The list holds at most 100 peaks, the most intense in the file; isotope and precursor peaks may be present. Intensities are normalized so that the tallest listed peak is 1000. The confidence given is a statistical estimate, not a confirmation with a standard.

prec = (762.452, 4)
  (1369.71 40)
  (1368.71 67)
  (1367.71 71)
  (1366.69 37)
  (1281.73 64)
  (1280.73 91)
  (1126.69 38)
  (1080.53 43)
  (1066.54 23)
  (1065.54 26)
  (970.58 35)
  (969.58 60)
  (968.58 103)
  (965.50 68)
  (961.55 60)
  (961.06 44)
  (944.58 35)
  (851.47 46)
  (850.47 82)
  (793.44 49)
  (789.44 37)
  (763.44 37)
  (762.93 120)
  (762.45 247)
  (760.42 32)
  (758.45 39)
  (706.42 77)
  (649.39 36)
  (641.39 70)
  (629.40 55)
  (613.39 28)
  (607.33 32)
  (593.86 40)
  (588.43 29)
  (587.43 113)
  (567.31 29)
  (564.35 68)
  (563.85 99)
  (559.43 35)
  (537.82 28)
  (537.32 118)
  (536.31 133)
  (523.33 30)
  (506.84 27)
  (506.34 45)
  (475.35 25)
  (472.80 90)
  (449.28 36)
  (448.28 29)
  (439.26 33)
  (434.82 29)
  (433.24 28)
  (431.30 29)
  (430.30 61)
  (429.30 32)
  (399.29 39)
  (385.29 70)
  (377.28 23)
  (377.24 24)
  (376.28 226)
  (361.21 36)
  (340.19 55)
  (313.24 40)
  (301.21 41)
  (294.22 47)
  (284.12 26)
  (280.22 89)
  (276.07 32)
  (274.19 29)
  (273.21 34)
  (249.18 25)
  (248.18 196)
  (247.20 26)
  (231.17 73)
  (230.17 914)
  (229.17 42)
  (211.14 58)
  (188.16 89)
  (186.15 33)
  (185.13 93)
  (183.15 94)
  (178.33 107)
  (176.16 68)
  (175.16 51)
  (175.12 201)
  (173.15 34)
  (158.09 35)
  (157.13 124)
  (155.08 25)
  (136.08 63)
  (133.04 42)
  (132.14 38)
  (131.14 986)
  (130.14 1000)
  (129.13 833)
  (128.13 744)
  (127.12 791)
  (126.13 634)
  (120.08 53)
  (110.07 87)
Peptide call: (tmt)-K(tmt)PLVDDPGEK(tmt)PSQPIEVLLER 99%
Cleavages seen: 9 of 20
Protein match: Vinexin (SORBS3, O60504)
Protein positions: 257-277
Neutral mass: 3045.779 Da
Order not fixed by the main ion series: P2-L3, V4-D5, P7-K10, P11-Q13, P14-I15, V17-E20
Annotated peaks:
tag reporter	126.13
tag reporter	127.12
tag reporter	128.13
tag reporter	129.13
tag reporter	130.14
tag reporter	131.14
tag reporter M+1	132.14
y1-NH3	158.09
y1	175.12
cleaved tag	230.17
cleaved tag M+1	231.17
b1++	294.22
b3++	399.29
b5++	506.34
b5++ M+1	506.84
a1	559.43
b6++	563.85
b6++ M+1	564.35
b1	587.43
b1 M+1	588.43
y5	629.40
y6	758.45
precursor++++	762.45
y15++	961.06
y15++ M+1	961.55
y8	968.58
y8 M+1	969.58
y8 M+2	970.58
b6	1126.69
y11	1280.73
y11 M+1	1281.73

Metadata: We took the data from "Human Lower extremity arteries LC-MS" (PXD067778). Biological source: Homo sapiens. Sample details: material: lower extremity artery. The enzyme used for digestion was trypsin. Fragmentation: HCD; instrument: TripleTOF 5600.